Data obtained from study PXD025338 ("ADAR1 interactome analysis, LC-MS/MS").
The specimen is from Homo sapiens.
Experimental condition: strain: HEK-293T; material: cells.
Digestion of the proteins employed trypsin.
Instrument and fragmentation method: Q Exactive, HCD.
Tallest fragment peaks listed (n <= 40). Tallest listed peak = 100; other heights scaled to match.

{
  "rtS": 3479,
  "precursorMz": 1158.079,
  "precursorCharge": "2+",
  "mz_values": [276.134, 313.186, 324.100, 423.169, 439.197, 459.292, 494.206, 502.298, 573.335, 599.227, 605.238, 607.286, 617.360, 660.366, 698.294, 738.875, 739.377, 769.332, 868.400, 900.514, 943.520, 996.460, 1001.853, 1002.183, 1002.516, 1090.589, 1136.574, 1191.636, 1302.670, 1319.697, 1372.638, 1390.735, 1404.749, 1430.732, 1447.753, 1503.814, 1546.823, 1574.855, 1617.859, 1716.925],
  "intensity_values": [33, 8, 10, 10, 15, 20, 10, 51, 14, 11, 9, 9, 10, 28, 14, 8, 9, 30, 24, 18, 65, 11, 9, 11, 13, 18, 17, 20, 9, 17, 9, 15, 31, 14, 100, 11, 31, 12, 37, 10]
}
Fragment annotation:
| m/z | ion |
|---|---|
| 502.298 | y_4 |
| 573.335 | y_5 +A |
| 660.366 | y_6 +S |
| 943.520 | y_9 +PSV |
| 1090.589 | y_10 +F |
| 1191.636 | y_11 +T |
| 1319.697 | y_12 +Q |
| 1390.735 | y_13 +A |
| 1447.753 | y_14 +G |
| 1546.823 | y_15 +V |
| 1617.859 | y_16 +A |
| 1716.925 | y_17 +V |
| 276.134 | b_2 +FQ |
| 439.197 | b_3 +Y |
| 599.227 | b_4 +C(+57.02) |
| 698.294 | b_5 +V |
| 769.332 | b_6 +A |
| 868.400 | b_7 +V |
| 996.460 | b_9 +GA |
| 1372.638 | b_12 +QTF |
| 1302.670 | y_12-NH3 |
| 1430.732 | y_14-NH3 |
| 324.100 | internal YC(+57.02) |
| 423.169 | internal YC(+57.02)V |
| 494.206 | internal YC(+57.02)VA |
Best match: FQYC(+57.02)VAVGAQTFPSVSAPSK(+43.01)K
ID confidence: 90%
Monoisotopic mass: 2314.1416 Da; Explained intensity: 76%; Bonds covered: 14 of 20; Protein's organism: Homo sapiens; Residues whose order the peaks leave open: F1-Q2, P13-V15, P18-K21